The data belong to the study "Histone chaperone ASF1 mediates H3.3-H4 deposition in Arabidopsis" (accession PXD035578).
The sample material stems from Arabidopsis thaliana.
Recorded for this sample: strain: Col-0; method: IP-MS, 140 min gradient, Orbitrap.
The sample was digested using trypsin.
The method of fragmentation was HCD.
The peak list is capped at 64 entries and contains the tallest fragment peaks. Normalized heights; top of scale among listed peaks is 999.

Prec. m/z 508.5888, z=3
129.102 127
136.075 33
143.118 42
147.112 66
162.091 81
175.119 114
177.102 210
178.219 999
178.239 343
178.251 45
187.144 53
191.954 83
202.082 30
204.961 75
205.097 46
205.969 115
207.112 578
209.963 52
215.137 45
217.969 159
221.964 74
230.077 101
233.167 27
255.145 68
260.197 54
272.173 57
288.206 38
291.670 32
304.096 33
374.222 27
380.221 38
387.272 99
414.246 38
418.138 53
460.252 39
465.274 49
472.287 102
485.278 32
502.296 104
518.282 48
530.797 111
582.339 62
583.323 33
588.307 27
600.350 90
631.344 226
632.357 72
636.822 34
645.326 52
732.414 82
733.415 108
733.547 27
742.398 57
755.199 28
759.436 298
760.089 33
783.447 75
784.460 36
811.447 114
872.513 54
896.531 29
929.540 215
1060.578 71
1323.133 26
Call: SFNDMGIKEDVLR, probability 0.99
Modifications: none
Elemental formula: C65H106N18O22S
Monoisotopic mass: 1522.7450 Da
Intensity explained: 36%
Neutral mass: 1522.745 Da
Order not shown by the fragments: S1-F2
Peaks accounted for: y1 = 175.119; a2 = 207.112; y2 = 288.206; internal-DMG = 304.096; y6^2 = 380.221; y3 = 387.272; internal-NDMG = 418.138; y8^2 = 465.274; y4-NH3 = 485.278; y4 = 502.296; y9^2 = 530.797; y10^2 = 588.307; y5 = 631.344; y11-NH3^2 = 636.822; y11^2 = 645.326; y6-NH3 = 742.398; y6 = 759.436; y7 = 872.513; y8 = 929.540; y9 = 1060.578